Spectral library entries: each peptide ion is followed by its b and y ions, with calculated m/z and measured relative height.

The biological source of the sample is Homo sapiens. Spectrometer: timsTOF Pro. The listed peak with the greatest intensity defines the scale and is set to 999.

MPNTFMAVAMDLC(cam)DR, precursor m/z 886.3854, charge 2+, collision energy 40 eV
[343.143, 825] = b3
[444.191, 764] = b4
[563.261, 999] = y4
[591.260, 521] = b5
[678.288, 669] = y5
[722.300, 487] = b6
[793.337, 903] = b7
[809.328, 625] = y6
[880.365, 634] = y7
[892.406, 87] = b8
[963.443, 513] = b9
[979.434, 730] = y8
[1050.471, 504] = y9
[1094.483, 782] = b10
[1181.511, 721] = y10
[1328.580, 539] = y11

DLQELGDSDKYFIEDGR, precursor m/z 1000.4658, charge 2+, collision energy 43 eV
[232.140, 618] = y2
[476.210, 581] = y4
[486.219, 999] = b4
[589.294, 630] = y5
[599.304, 593] = b5
[736.362, 266] = y6
[899.426, 720] = y7
[1101.506, 460] = b10
[1229.580, 533] = y10
[1264.569, 54] = b11
[1401.628, 418] = y12

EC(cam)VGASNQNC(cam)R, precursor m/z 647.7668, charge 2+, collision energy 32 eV
[389.149, 719] = b3
[577.251, 524] = y4
[691.294, 548] = y5
[778.326, 999] = y6
[849.363, 792] = y7
[906.385, 621] = y8
[1005.453, 451] = y9

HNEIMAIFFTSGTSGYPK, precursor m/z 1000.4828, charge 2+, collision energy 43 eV
[381.152, 663] = b3
[625.276, 801] = b5
[696.313, 514] = b6
[709.352, 218] = y7
[796.384, 613] = y8
[809.397, 999] = b7
[897.431, 761] = y9
[1044.500, 495] = y10
[1191.568, 851] = y11
[1506.730, 534] = y14

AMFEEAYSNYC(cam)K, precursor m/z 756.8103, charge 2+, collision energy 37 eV
[470.207, 504] = y3
[671.282, 706] = y5
[679.276, 474] = b6
[834.345, 535] = y6
[905.382, 515] = y7
[1034.425, 999] = y8
[1366.508, 525] = b11

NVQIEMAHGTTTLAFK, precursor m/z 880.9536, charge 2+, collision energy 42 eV
[342.177, 586] = b3
[365.218, 999] = y3
[455.261, 919] = b4
[478.302, 873] = y4
[584.304, 999] = b5
[838.467, 700] = y8
[923.440, 115] = b8
[975.526, 655] = y9
[1046.563, 804] = y10
[1306.646, 620] = y12
[1419.730, 253] = y13

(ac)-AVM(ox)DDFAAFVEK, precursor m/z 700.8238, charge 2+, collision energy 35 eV
[522.292, 696] = y4
[593.329, 731] = y5
[664.366, 883] = y6
[811.435, 410] = y7
[926.462, 999] = y8
[1041.489, 553] = y9
[1125.492, 839] = b10

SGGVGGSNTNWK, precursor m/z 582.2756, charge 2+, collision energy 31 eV
[202.082, 541] = b3
[333.192, 211] = y2
[447.235, 205] = y3
[502.226, 351] = b7
[548.283, 342] = y4
[662.326, 113] = y5
[717.316, 190] = b9
[749.358, 146] = y6
[806.379, 419] = y7
[831.359, 95] = b10
[863.401, 999] = y8
[962.469, 235] = y9
[1017.438, 170] = b11
[1019.490, 166] = y10
[1076.512, 80] = y11